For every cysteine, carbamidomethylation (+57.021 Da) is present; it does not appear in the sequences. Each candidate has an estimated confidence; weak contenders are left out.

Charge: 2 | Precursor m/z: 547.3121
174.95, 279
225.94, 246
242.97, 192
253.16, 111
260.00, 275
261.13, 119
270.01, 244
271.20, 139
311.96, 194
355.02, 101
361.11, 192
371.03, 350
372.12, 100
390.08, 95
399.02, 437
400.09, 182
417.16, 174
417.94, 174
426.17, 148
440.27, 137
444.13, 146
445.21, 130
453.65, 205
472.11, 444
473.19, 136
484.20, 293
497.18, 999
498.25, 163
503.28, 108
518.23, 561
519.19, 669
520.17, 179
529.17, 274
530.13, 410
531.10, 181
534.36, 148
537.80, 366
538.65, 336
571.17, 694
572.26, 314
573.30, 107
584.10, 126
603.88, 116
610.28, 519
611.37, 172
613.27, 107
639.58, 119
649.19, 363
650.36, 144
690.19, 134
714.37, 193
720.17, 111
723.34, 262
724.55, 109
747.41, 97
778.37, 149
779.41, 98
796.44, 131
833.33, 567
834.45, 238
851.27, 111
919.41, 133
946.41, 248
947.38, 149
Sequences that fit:
#1 LEQILGQHR | firm
PTMs: none
Elemental formula: C47H80N16O14
Theoretical neutral mass: 1092.6040 Da
Mass error: +5.2 ppm
Intensity explained: 27%
Bond coverage: 7 of 8
Protein: Glutathionyl-hydroquinone reductase YqjG (yqjG, P42620)
Protein positions: 220-228
Taxon: Escherichia coli
Order not fixed by the main ion series: L1-E2
Marked peaks: 174.95 -> y1; 311.96 -> y2; 440.27 -> y3; 497.18 -> y4; 610.28 -> y5; 723.34 -> y6; 851.27 -> y7; 426.17 -> y7(2+); 242.97 -> b2; 371.03 -> b3; 484.20 -> b4; 919.41 -> b8; 372.12 -> b3 iso1; 498.25 -> y4 iso1; 611.37 -> y5 iso1

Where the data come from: The sample material stems from Escherichia coli. Experimental condition: material: cells. Digestion was done with trypsin. The spectra come from LTQ Orbitrap Elite, and fragmentation was by CID. Low-resolution MS/MS; allow 0.5 m/z on fragment masses.